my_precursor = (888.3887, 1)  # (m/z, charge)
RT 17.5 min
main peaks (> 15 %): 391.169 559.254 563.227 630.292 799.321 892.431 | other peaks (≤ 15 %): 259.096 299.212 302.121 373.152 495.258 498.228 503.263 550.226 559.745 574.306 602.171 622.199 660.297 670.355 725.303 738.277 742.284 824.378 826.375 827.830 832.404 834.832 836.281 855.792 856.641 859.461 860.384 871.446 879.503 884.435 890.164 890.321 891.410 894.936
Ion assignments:
y4 391.169
y6 +PA 559.254
y7 +A 630.292
b2 +EE 259.096
b5 +APA 498.228
b7 +PM(+15.99) 742.284
b8 +G 799.321
y4-H2O 373.152
y6-CH4SO 495.258
prec-CH4SO 824.378
int. PM(+15.99)G 302.121
Match: EEAPAPM(+15.99)GA (confidence 98%)
Modifications: oxidation on M7
Calculated mass: 887.3695 Da
Bond coverage: 5 of 8
Measured neutral mass: 887.381 Da
Order not fixed by the main ion series: P4-A5, P6-M7

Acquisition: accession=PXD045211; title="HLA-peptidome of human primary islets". Taxon: Homo sapiens. The sample: material: pancreatic islets; clinical group: non-diabetic donor; treatment: none (untreated); extract: HLA class I-bound peptides (W6/32 immunoprecipitation). These peptides were analyzed without prior protease digestion. These spectra were measured on timsTOF SCP.